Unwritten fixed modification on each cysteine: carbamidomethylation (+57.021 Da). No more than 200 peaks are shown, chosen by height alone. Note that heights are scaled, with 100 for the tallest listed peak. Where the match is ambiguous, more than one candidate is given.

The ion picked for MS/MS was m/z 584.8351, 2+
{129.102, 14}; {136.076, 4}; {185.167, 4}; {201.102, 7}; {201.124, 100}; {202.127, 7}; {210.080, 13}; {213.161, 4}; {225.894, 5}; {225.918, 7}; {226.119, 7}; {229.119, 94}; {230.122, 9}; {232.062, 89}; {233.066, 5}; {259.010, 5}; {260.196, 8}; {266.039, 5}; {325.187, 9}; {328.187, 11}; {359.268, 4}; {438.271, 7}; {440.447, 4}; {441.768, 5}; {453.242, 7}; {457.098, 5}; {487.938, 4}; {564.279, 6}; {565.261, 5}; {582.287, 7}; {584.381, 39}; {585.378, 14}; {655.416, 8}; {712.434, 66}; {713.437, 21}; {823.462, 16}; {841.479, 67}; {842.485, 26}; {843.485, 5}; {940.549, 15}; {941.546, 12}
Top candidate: DLVEGAPQVLK
Chance of being right: 0.99
Other contenders: none close
Modified residues: none; Explained intensity: 68%; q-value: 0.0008; Observed mass: 1167.656 Da; Order taken from the database: D1-L2, A6-Q8, L10-K11
Assigned peaks: 129.102 = y(1)-H2O; 185.167 = int(LV-CO); 201.124 = a(2); 202.127 = a(2) iso1; 213.161 = int(LV); 226.119 = int(PQ); 229.119 = b(2); 230.122 = b(2) iso1; 260.196 = y(2); 325.187 = int(PQV); 328.187 = b(3); 359.268 = y(3); 438.271 = int(PQVL); 655.416 = y(6); 712.434 = y(7); 713.437 = y(7) iso1; 823.462 = y(8)-H2O; 841.479 = y(8); 842.485 = y(8) iso1; 843.485 = y(8) iso2; 940.549 = y(9); 941.546 = y(9) iso1

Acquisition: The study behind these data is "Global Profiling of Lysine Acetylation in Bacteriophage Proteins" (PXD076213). Digestion of the proteins employed trypsin. Recorded with HCD fragmentation (instrument: Q Exactive HF).